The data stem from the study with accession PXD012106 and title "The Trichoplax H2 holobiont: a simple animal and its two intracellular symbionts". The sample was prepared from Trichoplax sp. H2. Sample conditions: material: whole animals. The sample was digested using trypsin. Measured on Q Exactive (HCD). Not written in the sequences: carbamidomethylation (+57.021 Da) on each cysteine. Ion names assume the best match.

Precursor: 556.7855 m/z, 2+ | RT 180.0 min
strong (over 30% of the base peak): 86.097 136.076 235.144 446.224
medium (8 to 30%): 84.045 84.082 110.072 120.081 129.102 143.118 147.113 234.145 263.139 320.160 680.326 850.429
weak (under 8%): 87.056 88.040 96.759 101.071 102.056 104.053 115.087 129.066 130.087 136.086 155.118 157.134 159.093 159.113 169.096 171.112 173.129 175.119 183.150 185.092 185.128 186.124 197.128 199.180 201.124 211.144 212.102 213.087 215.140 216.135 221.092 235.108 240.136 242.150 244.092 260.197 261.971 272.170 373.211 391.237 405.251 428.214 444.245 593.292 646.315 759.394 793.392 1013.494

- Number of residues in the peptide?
  It contains 10 residues.

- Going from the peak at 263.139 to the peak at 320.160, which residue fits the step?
  The residue mass of glycine (G) is 57.021, which matches the gap of 57.021.

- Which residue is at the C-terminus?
  That is lysine (K).

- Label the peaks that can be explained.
  - y1 +K, 147.11
- y2 +S, 234.15
- y4 +PD, 446.22
- y5 +F, 593.29
- y6 +S, 680.33
- y8 +GI, 850.43
- y9 +Y, 1013.49
- b2 +VY, 263.14
- b3 +G, 320.16
- y1-H2O, 129.10
- y1-NH3, 130.09
- y2-H2O, 216.14
- y4-H2O, 428.21
- a2, 235.14
- GI-CO internal, 143.12
- GI internal, 171.11
- IS-CO internal, 173.13
- PD-CO internal, 185.09
- IS internal, 201.12
- PD internal, 213.09
- YG internal, 221.09
- SF internal, 235.11
- immonium K-NH3, 84.08
- immonium L/I, 86.10
- immonium D, 88.04
- immonium F, 120.08
- immonium Y, 136.08

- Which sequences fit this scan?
  1. VYGISFPDSK (confidence 99%)

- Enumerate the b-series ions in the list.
  b2 and b3.

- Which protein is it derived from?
  threonine--tRNA ligase (TRIADDRAFT_50865, B3S7Z1, Trichoplax adhaerens), residues 256 to 265.